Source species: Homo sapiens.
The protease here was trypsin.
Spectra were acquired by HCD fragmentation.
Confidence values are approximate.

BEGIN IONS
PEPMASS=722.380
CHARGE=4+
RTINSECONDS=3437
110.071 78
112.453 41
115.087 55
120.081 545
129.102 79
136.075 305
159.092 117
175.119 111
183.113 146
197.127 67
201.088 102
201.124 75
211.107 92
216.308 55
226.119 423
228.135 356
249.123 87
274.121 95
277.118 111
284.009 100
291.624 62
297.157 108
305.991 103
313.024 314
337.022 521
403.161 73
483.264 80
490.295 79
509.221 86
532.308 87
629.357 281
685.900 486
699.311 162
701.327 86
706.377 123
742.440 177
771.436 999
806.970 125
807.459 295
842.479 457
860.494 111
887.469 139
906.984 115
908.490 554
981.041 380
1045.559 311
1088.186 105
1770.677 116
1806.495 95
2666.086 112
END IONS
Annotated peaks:
175.119: y1 +R
771.436: y7
908.490: y8 +H
1045.559: y9 +H
629.357: y11^2+ +VL
685.900: y12^2+ +L
742.440: y13^2+ +I
806.970: y14^2+ +E
842.479: y15^2+ +A
228.135: b2 +LN
211.107: b2-17
183.113: internal-IS-18
201.088: internal-EA
201.124: internal-IS
226.119: internal-PQ
249.123: internal-EF-28
274.121: internal-SW
277.118: internal-EF
297.157: internal-PQA
403.161: internal-SWE
699.311: internal-PQASWE
110.071: immonium H
120.081: immonium F
159.092: immonium W
Ranked matches:
1. LNPQASWEFEAEILVLHHPTTISPR at M+1: very likely, 90%
Mods: none
Molecular formula: C132H201N35O38
Explained intensity: 62%
Protein: GTP-binding protein 1 (GTPBP1, O00178)
Observed mass: 2885.491 Da (M+1 peak)
Residues whose order the peaks leave open: L1-N2, P3-E10, V15-L16, P19-P24